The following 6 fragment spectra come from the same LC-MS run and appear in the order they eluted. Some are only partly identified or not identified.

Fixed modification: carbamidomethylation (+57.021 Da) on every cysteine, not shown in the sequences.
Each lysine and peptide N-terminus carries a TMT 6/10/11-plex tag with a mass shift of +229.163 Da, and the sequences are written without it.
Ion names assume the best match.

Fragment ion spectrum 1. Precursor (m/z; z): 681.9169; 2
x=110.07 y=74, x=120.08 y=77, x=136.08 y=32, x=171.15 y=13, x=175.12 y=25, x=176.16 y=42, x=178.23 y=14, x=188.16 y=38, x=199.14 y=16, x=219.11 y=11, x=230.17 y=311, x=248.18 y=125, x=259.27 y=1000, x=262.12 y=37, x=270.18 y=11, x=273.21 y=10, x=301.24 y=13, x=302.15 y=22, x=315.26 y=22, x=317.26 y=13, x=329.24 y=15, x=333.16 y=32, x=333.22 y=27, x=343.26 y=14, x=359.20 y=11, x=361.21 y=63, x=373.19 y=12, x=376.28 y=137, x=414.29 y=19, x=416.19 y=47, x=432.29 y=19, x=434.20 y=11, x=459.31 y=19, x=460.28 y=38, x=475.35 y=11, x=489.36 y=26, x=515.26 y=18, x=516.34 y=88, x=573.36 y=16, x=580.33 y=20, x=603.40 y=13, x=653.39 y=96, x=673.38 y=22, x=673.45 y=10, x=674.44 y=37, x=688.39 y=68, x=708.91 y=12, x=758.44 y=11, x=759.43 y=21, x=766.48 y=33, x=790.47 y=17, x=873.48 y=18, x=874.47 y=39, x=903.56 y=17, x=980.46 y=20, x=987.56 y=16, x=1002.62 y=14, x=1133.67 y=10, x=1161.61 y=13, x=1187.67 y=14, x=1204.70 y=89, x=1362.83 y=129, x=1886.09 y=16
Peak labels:
  376.28 y1 +K
  489.36 y2 +I
  603.40 y3 +N
  674.44 y4 +A
  361.21 b1 +M
  460.28 b2 +V
  573.36 b3 +L
  688.39 b4 +D
  759.43 b5 +A
  873.48 b6 +N
  333.22 a1
  432.29 a2
  230.17 intact tag
  874.47 b6 iso1
Proposed sequence: MVLDANIK selected as M+1 90%
Formula: C55[13C]8H110N12[15N]2O16S | Matched intensity: 25% | Measured neutral mass: 1361.819 Da (M+1 peak)

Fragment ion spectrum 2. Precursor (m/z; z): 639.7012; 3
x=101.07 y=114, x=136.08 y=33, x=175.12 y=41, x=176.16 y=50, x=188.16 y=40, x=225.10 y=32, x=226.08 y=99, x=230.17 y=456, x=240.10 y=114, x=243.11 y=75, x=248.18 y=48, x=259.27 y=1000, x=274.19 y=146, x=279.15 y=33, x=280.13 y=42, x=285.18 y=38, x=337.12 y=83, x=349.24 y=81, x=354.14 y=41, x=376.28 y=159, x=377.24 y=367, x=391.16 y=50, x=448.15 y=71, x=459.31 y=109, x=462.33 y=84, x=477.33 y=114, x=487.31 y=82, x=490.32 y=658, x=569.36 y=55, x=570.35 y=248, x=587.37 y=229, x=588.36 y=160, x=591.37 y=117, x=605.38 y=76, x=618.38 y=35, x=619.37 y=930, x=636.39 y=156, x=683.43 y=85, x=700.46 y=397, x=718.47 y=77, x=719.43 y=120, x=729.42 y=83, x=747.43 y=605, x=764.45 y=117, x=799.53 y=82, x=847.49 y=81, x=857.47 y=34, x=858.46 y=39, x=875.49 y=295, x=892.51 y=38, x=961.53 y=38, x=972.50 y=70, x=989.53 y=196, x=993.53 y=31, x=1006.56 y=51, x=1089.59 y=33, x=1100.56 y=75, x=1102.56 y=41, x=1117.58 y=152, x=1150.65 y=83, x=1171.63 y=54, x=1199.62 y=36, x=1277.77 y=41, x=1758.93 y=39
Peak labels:
  376.28 y1 +K
  477.33 y2 +T
  605.38 y3 +Q
  718.47 y4 +L
  377.24 b1 +F
  490.32 b2 +L
  619.37 b3 +E
  747.43 b4 +Q
  875.49 b5 +Q
  989.53 b6 +N
  1100.56 b7 +Q[Ammonia-loss]
  1199.62 b8 +V
  459.31 y2-H2O
  587.37 y3-H2O
  588.36 y3-NH3
  700.46 y4-H2O
  799.53 y5-H2O
  729.42 b4-H2O
  857.47 b5-H2O
  858.46 b5-NH3
  972.50 b6-NH3
  349.24 a1
  462.33 a2
  591.37 a3
  719.43 a4
  847.49 a5
  961.53 a6
  1171.63 a8
  226.08 internal-NQ[Ammonia-loss]
  243.11 internal-QN
  354.14 internal-QNQ[Ammonia-loss]
  101.07 imm. Q
  230.17 intact tag
Proposed sequence: FLEQQNQ[Ammonia-loss]VLQTK 65%; else FLEQQN[Ammonia-loss]QVLQTK 5%
These differ only in where the modification sits.
Measured neutral mass: 1916.082 Da

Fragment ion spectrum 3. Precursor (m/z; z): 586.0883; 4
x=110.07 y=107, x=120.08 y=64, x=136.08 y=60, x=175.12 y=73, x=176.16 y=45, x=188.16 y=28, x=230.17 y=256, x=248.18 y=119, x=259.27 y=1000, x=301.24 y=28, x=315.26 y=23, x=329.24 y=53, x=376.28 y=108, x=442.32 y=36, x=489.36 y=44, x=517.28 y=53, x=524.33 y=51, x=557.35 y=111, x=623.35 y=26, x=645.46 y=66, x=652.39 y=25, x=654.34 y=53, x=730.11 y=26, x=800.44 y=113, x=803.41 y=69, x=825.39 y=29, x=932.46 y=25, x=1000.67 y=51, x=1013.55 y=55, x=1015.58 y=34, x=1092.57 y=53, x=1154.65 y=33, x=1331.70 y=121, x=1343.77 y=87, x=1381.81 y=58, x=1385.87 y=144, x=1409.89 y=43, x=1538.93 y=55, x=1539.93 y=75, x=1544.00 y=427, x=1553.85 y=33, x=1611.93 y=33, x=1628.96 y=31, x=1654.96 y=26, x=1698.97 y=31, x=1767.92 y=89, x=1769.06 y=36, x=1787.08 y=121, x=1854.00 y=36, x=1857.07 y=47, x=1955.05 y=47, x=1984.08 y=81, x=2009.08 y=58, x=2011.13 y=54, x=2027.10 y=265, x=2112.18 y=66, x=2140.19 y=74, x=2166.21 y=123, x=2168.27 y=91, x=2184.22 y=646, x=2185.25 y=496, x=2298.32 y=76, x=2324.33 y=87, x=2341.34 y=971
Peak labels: none made
Proposed sequence: no reliable match
Measured neutral mass: 2340.324 Da

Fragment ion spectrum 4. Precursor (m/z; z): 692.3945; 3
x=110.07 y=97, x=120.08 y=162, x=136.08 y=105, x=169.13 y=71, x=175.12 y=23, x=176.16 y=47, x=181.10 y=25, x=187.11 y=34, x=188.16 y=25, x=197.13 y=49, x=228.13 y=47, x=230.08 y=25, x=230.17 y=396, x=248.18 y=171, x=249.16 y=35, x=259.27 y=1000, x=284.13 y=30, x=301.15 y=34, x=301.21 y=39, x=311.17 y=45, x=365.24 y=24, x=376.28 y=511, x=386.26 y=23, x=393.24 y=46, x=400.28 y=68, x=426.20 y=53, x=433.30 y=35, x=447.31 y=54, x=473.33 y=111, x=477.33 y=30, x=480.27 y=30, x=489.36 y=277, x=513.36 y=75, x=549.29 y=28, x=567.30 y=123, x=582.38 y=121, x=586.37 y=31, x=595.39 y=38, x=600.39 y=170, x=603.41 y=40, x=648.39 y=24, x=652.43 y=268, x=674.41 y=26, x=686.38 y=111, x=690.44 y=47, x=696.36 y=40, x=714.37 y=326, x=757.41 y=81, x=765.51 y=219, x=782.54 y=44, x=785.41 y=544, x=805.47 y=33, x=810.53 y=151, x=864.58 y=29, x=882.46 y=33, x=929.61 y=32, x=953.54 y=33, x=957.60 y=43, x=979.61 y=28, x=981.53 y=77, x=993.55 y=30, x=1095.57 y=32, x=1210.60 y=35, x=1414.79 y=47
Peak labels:
  376.28 y1 +K
  489.36 y2 +I
  652.43 y3 +Y
  765.51 y4 +I
  864.58 y5 +V
  979.61 y6 +N[Deamidated]
  393.24 b1 +Y
  480.27 b2 +S
  567.30 b3 +S
  714.37 b4 +F
  785.41 b5 +A
  882.46 b6 +P
  981.53 b7 +V
  1095.57 b8 +N
  1210.60 b9 +N[Deamidated]
  549.29 b3-H2O
  696.36 b4-H2O
  365.24 a1
  686.38 a4
  757.41 a5
  953.54 a7
  169.13 internal-PV-CO
  197.13 internal-PV
  230.08 internal-NN[Deamidated]
  311.17 internal-PVN
  426.20 internal-PVNN[Deamidated]
  120.08 imm. F
  136.08 imm. Y
  230.17 intact tag
Proposed sequence: YSSFAPVNN[Deamidated]VIYIK selected as M+1 90%
Formula: C93[13C]8H154N18[15N]2O26 | Matched intensity: 57% | Measured neutral mass: 2074.162 Da (M+1 peak)

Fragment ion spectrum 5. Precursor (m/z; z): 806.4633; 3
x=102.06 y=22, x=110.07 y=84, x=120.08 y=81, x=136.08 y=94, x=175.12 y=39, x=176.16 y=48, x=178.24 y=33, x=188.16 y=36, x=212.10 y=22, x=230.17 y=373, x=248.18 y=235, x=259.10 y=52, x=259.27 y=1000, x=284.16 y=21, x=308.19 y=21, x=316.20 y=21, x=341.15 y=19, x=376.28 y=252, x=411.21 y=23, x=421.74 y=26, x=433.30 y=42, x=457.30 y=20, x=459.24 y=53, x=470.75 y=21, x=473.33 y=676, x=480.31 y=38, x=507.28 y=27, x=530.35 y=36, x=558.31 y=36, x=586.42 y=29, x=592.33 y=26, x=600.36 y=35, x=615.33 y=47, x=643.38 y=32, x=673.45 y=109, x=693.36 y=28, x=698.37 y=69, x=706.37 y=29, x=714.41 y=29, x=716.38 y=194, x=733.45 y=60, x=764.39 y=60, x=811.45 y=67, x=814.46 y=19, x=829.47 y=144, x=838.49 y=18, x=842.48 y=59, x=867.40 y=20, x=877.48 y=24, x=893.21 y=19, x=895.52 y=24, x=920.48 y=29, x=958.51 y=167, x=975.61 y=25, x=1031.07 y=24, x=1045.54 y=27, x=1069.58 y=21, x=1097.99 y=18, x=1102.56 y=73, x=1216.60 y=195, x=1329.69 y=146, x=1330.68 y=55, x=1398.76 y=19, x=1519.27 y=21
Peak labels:
  376.28 y1 +K
  473.33 y2 +P
  586.42 y3 +I
  673.45 y4 +S
  459.24 b2 +ND
  558.31 b3 +V
  615.33 b4 +G
  716.38 b5 +T
  829.47 b6 +I
  958.51 b7 +E
  1045.54 b8 +S
  1102.56 b9 +G
  1216.60 b10 +N
  1329.69 b11 +L
  698.37 b5-H2O
  811.45 b6-H2O
  259.10 internal-SGN
  102.06 imm. E
  230.17 intact tag
Proposed sequence: NDVGTIESGNLITSISIPK selected as M+1 99%
Formula: C100[13C]8H184N24[15N]2O35 | Matched intensity: 50% | Measured neutral mass: 2416.368 Da (M+1 peak)

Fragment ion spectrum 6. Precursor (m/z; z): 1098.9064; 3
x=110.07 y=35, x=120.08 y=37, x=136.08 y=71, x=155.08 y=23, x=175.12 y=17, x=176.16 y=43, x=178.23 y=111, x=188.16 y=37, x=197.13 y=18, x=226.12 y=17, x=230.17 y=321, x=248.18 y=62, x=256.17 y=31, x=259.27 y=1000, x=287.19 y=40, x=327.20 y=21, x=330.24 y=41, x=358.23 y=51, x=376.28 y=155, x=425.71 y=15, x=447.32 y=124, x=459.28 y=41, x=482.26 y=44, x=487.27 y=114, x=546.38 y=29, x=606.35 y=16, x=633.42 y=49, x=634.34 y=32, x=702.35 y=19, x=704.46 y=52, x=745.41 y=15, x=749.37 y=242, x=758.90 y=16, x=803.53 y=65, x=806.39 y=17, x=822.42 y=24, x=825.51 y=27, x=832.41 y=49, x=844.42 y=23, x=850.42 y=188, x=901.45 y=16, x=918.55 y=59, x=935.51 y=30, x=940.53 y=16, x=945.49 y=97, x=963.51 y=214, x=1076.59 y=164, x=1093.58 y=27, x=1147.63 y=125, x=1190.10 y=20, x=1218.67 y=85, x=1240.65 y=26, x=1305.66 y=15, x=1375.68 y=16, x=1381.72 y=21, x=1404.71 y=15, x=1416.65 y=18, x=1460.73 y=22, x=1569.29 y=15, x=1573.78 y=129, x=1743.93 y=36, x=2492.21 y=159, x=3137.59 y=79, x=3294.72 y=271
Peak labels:
  376.28 y1 +K
  447.32 y2 +A
  546.38 y3 +V
  633.42 y4 +S
  704.46 y5 +A
  803.53 y6 +V
  918.55 y7 +D
  1305.66 y10 +SYD[Cation:Na]
  1573.78 y13 +PGN
  844.42 y14++ +N
  1404.71 y24++
  287.19 b1 +G
  358.23 b2 +A
  487.27 b3 +E
  634.34 b4 +F
  749.37 b5 +D
  850.42 b6 +T
  963.51 b7 +L
  1076.59 b8 +L
  1147.63 b9 +A
  1218.67 b10 +A
  1381.72 b11 +Y
  2492.21 b21
  1460.73 y25-NH3++
  832.41 b6-H2O
  945.49 b7-H2O
  330.24 a2
  459.28 a3
  606.35 a4
  822.42 a6
  935.51 a7
  3294.72 p
  155.08 internal-PG
  256.17 internal-LAA
  120.08 imm. F
  136.08 imm. Y
  230.17 intact tag
Proposed sequence: GAEFDTLLAAYIINPGNSYDDVASVAK and a sodium ion in place of a proton (+21.982 Da), position not fixed by the fragments 90%
Measured neutral mass: 3293.697 Da

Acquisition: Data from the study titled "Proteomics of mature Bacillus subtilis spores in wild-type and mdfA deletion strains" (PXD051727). Sample organism: Bacillus subtilis PY79. Experimental condition: strain: PY79; material: mature spores; extract: high pH reversed-phase peptide fraction; fraction: 5. For digestion, trypsin was used. Note that the instrument was Orbitrap Fusion.